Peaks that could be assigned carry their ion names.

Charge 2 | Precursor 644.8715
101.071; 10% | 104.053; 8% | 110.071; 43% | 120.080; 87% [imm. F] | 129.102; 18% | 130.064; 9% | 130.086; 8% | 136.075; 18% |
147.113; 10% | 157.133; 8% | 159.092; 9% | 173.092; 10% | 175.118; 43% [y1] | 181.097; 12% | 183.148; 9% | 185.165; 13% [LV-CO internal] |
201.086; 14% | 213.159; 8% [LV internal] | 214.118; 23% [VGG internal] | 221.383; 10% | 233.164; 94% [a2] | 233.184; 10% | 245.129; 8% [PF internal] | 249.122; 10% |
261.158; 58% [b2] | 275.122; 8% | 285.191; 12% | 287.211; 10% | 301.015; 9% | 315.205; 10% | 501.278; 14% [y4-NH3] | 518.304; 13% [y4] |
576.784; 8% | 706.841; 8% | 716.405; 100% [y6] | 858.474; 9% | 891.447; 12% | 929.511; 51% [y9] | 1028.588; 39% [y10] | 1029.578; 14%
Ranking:
#1 FLVGGVPTPFVR - highly likely, 90%
PTMs: none
Monoisotopic mass: 1287.7339 Da
Matched intensity: 64%
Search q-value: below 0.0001
Source protein: Putative TonB-dependent receptor (NITMOv2_0554, A0A0K2G7T3)
Observed mass: 1287.728 Da
Order not fixed by the main ion series: F1-L2, G4-V6, P7-T8, P9-V11

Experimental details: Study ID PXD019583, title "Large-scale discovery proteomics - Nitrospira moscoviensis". The biological material was derived from Nitrospira moscoviensis. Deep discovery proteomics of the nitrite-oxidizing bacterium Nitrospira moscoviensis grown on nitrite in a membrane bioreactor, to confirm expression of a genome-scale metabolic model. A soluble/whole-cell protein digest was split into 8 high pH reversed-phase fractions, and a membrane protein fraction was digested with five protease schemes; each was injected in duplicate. Sample conditions: run type: fraction series; strain: M-1; genome: NZ_CP011801.1; material: cells; medium: NOB mineral salts medium with nitrite; setting: membrane bioreactor, steady state; extract: soluble protein fraction, high pH reversed-phase fractionated; fraction: high pH fraction 8. Digestion enzyme: trypsin. The measurements were made on Q Exactive.